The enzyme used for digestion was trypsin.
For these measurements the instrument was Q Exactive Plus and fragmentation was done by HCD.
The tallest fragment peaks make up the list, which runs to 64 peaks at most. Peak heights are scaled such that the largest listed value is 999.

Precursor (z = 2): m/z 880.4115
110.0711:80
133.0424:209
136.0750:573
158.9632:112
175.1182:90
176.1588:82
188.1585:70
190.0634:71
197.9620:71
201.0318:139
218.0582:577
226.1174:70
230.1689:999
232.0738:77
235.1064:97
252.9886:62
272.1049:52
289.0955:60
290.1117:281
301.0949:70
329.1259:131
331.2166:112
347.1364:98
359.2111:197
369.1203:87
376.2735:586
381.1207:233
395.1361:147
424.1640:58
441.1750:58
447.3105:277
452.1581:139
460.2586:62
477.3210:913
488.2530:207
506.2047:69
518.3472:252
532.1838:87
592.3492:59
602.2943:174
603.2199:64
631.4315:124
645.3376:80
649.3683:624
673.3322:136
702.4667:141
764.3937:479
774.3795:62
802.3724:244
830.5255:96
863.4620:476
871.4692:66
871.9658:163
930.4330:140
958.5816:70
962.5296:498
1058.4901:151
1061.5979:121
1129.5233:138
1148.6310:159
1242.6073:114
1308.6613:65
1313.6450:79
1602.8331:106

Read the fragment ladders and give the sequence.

The 2+ precursor ion, m/z 880.4115, has neutral mass 1758.808 Da.

We read the y series from the C-terminus, starting from water plus a proton (19.018):
y1 376.2735: +357.2557 = K(+229.16)
y2 477.3210: +101.0475 = T
y3 592.3492: +115.0282 = D
y4 649.3683: +57.0191 = G
y5 764.3937: +115.0254 = D
y6 863.4620: +99.0683 = V
y7 962.5296: +99.0676 = V
y8 1061.5979: +99.0683 = V
y9 1148.6310: +87.0331 = S
y10 1308.6613: +160.0303 = C(+57.02)
From the last y ion up to MH+: 451.15 = a gap that this step does not resolve

b series, N-terminal end first, starting from the mass of a proton (1.007):
b2 218.0582: +217.0509 = a gap that may be C(+57.02) + G (this step gives no order)
b3 381.1207: +163.0625 = Y
b4 452.1581: +71.0374 = A

From these steps alone: {217.0509}YAC[Carbamidomethyl]SVVVDGDTK[TMT6plex].

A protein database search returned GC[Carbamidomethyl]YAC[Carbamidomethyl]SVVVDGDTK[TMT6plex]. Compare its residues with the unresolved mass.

Gap 217.0509 -> GC[Carbamidomethyl] (217.052)
Total: 1758.812 Da calculated, 1758.808 Da from the precursor.

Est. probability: 99%
Assigned peaks: 133.0424 immonium C(cam), 136.0750 immonium Y, 190.0634 a2, 218.0582 b2, 230.1689 whole tag, 232.0738 int. AC[Carbamidomethyl], 235.1064 int. YA, 329.1259 int. C[Carbamidomethyl]SV-H2O, 347.1364 int. C[Carbamidomethyl]SV, 376.2735 y1, 381.1207 b3, 395.1361 int. C[Carbamidomethyl]YA, 424.1640 a4, 452.1581 b4, 477.3210 y2, 592.3492 y3, 649.3683 y4, 764.3937 y5, 863.4620 y6, 962.5296 y7, 1061.5979 y8, 1148.6310 y9, 1308.6613 y10